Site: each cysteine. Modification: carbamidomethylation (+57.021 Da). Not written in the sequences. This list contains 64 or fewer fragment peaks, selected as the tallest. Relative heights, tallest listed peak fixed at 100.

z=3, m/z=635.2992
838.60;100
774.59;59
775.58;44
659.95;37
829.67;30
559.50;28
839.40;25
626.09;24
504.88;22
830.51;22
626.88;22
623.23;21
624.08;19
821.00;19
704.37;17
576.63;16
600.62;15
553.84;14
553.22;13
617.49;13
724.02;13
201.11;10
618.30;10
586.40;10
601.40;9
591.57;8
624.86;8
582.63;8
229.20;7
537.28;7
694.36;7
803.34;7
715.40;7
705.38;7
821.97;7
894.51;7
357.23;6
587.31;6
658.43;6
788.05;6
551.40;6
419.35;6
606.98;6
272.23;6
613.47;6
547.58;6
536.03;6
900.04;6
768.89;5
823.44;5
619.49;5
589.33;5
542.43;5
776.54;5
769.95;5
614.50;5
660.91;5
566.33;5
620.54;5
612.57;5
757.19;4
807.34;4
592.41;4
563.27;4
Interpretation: DIQTQAHCFVDIDDVK (0.99)
Formula: C81H126N22O29S; Theoretical neutral mass: 1902.8782 Da; Error: -1.3 ppm; Share of listed intensity explained: 45%; Precursor neutral mass: 1902.876 Da
Matched peaks: 201.11 [a2] | 357.23 [b3] | 551.40 [b9(2+)] | 559.50 [y14(3+)] | 586.40 [b5] | 589.33 [y5] | 600.62 [b10(2+)] | 658.43 [b11(2+)] | 659.95 [y11(2+)] | 704.37 [y6] | 705.38 [y6+i] | 724.02 [y12(2+)] | 774.59 [y13(2+)] | 803.34 [y7] | 821.00 [b14-H2O(2+)] | 829.67 [b14(2+) or y14-H2O(2+)] | 838.60 [y14(2+)]

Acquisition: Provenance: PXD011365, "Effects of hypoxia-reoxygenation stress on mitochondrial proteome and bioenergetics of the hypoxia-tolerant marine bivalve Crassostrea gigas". Derived from Magallana gigas. Conditions of this sample: material: gill mitochondria; extract: phosphoprotein-enriched mitochondrial proteins. The protease used was trypsin. MS2 resolution: low (0.5 m/z tolerance).